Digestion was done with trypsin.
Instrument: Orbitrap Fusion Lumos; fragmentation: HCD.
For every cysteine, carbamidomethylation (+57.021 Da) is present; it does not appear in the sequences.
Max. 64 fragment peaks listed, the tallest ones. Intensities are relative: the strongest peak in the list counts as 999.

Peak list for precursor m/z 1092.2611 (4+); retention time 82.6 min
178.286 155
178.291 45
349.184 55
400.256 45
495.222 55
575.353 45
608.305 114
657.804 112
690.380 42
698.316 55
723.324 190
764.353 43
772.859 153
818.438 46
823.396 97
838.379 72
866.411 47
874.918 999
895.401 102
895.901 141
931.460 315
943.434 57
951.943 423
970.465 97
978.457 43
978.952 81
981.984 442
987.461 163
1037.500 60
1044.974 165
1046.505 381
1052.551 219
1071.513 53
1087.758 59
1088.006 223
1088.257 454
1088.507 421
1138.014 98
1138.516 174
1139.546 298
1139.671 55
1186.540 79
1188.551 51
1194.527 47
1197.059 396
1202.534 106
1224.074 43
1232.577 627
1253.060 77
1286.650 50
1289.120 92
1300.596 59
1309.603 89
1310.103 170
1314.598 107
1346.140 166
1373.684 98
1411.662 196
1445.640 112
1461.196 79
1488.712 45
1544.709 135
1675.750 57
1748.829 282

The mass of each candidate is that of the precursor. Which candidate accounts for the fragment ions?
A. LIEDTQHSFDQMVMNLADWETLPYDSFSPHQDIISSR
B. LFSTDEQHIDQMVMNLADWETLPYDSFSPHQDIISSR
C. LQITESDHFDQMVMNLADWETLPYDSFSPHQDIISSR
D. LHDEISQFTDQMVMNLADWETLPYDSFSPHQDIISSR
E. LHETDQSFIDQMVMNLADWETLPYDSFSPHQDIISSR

D
Matches (b and y ions) = 38 for A, 38 for B, 38 for C, 42 for D and 38 for E.

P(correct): 0.99
Matched peaks: y3+ (349.184); b4+ (495.222); y5+ (575.353); b5+ (608.305); b11++ (657.804); y6+ (690.380); b12++ (723.324); b13++ (772.859); y7+ (818.438); b7+ (823.396); b14++ (838.379); y15-NH3++ (866.411); y15++ (874.918); b15++ (895.401); b15++ 13C (895.901); y16++ (931.460); b16-NH3++ (943.434); b16++ (951.943); b8+ (970.465); b17-H2O++ (978.457); b17-NH3++ (978.952); y17++ (981.984); b17++ (987.461); y18-H2O++ (1037.500); b18++ (1044.974); y18++ (1046.505); y9+ (1052.551); b9+ (1071.513); parent-H2O++++ (1087.758); parent-NH3++++ (1088.006); parent-NH3++++ 13C (1088.257); parent-NH3++++ 13C2 (1088.507); b19++ (1138.014); b19++ 13C (1138.516); y19++ (1139.546); b10+ (1186.540); y20-NH3++ (1188.551); y20++ (1197.059); b20++ (1202.534); y21-NH3++ (1224.074); y21++ (1232.577); b21++ (1253.060); y11+ (1286.650); y22++ (1289.120); b22-H2O++ (1300.596); b22++ (1309.603); b22++ 13C (1310.103); b11+ (1314.598); y23++ (1346.140); y12+ (1373.684); y24++ (1411.662); b12+ (1445.640); y25++ (1461.196); y13+ (1488.712); b13+ (1544.709); b14+ (1675.750); y15+ (1748.829)